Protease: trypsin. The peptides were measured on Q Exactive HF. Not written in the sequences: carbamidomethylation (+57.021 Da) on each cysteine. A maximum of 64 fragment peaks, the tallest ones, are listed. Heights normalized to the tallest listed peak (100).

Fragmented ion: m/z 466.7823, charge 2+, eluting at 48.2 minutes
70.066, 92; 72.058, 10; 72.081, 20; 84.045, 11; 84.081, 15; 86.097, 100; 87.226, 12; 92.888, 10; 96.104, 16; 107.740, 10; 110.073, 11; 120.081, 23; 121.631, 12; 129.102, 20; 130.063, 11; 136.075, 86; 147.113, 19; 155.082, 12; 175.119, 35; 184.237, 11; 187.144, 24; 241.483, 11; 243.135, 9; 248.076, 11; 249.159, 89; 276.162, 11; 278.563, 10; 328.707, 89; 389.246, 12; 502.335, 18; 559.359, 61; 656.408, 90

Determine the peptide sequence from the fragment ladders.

Precursor (2+) at m/z 466.7823: neutral mass 931.550 Da.

y-ion ladder, read starting at the C-terminus, from H2O plus a proton (19.018):
y1 175.119: +156.101 = R
y2 276.162: +101.043 = T
y3 389.246: +113.084 = L/I
y4 502.335: +113.089 = L/I
y5 559.359: +57.024 = G
y6 656.408: +97.049 = P
MH+ - last y ion: 276.15 = maybe L/I + Y; order not shown

Partial sequence: [gap 276.15]PGLLTR. Each L may be isoleucine.

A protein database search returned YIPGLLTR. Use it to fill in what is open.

Gap 276.15 -> YI (276.147)
The peptide's calculated mass is 931.549 Da.

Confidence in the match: near certain
Ion assignments:
ion	m/z
immonium L/I	86.097
immonium P	70.066
y6	656.408
a2	249.159
y6^2	328.707
immonium Y	136.075
y5	559.359
y1	175.119
y4	502.335
int(PG)	155.082
y3	389.246
y2	276.162